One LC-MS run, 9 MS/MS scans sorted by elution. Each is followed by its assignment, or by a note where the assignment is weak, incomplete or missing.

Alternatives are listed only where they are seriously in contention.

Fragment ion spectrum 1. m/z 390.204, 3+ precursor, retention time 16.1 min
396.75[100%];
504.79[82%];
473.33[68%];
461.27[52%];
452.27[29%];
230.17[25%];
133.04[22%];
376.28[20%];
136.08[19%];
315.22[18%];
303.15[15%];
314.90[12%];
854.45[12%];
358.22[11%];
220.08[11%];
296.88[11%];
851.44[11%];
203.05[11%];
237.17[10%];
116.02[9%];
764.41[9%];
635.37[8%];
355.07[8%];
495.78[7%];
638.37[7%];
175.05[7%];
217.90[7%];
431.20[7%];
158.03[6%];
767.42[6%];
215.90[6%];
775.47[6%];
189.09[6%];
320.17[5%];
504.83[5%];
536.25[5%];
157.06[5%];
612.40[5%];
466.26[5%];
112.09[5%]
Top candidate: unidentified

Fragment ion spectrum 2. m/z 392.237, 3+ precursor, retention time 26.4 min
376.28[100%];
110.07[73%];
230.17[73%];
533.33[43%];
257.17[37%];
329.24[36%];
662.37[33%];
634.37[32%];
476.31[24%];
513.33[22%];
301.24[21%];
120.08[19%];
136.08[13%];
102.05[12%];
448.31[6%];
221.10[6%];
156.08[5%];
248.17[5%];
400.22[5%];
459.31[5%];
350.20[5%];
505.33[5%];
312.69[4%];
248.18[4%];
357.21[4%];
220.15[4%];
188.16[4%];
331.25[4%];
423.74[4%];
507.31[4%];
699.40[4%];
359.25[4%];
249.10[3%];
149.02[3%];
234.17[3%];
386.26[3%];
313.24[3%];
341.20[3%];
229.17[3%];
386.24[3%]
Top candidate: unknown

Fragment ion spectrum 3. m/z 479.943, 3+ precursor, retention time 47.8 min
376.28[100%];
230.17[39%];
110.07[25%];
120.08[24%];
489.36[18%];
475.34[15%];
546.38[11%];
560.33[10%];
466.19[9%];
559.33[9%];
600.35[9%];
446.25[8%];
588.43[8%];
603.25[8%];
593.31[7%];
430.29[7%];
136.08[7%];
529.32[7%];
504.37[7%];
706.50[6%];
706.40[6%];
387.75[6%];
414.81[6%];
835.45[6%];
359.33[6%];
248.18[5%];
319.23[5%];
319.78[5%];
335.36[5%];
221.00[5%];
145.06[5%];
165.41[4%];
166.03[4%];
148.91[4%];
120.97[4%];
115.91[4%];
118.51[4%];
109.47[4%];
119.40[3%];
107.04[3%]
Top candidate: no peptide assigned

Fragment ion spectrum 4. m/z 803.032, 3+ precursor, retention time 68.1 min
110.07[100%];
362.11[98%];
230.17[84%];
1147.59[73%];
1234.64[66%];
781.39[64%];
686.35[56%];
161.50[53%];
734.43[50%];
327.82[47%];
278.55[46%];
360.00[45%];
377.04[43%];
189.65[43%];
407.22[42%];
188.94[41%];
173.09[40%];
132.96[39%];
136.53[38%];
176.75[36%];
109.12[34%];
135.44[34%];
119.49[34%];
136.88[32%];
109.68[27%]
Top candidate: unassigned

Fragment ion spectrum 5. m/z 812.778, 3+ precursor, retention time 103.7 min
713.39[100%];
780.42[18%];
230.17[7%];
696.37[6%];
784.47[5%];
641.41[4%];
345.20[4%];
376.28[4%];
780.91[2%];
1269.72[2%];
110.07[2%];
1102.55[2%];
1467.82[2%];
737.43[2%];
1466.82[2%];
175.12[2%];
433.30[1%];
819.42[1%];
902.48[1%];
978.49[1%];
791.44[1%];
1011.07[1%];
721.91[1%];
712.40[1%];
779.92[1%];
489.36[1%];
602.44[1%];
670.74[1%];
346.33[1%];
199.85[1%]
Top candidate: not identified

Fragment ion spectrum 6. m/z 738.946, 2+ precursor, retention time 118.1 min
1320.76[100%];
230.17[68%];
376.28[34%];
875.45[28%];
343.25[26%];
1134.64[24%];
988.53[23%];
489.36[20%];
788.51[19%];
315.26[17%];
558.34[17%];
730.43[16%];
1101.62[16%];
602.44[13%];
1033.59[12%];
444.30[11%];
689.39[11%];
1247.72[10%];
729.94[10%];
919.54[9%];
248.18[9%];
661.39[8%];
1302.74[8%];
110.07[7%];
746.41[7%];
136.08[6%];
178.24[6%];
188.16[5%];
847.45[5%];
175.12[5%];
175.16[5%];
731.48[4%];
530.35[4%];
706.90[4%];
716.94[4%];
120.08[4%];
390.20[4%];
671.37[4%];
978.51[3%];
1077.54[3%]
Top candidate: [TMT6plex]-AAVSMAEVLK[TMT6plex]
Confidence: moderate
Close rivals: -
Peak labels: 230.17 intact tag; 376.28 y1; 489.36 y2; 530.35 a4; 558.34 b4; 661.39 a5; 671.37 b5-H2O; 689.39 b5; 729.94 prec-H2O^2; 730.43 prec-NH3^2; 788.51 y5; 919.54 y6; 988.53 b8; 1101.62 b9

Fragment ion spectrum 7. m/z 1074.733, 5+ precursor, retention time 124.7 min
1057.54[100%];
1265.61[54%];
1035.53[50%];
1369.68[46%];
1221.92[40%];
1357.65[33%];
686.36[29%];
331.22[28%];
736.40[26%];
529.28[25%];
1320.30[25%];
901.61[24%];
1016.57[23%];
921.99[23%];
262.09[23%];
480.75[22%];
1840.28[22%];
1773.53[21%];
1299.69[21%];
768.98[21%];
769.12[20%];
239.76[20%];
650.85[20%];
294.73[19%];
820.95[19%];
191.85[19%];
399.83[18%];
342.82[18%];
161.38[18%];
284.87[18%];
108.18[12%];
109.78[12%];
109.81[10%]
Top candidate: unidentified

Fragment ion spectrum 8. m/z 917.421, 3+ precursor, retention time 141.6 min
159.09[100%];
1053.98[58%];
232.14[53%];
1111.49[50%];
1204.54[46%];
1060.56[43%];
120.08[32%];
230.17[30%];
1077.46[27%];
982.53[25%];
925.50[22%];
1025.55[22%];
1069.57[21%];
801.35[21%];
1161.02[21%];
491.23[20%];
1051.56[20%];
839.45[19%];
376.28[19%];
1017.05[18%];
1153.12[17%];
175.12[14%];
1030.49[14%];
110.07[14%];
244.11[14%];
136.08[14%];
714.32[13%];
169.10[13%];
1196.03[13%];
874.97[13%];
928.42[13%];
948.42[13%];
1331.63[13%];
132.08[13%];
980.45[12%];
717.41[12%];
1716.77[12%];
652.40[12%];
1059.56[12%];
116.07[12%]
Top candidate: no confident match

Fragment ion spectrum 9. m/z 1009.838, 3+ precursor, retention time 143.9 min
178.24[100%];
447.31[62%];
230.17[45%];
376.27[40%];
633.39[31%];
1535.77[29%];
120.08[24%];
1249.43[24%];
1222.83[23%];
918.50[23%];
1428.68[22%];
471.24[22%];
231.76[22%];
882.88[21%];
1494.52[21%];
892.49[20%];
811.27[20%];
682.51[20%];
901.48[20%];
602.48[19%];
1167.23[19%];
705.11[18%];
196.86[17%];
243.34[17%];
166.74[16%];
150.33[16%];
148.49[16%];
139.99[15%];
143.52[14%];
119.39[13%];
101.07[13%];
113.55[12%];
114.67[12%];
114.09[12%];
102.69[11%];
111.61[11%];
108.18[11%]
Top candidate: no peptide assigned

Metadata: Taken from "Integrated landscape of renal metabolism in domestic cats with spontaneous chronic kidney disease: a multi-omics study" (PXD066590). Derived from Felis catus. Recorded for this sample: material: kidney medulla. Digestion: trypsin. MS used: Orbitrap Fusion Lumos.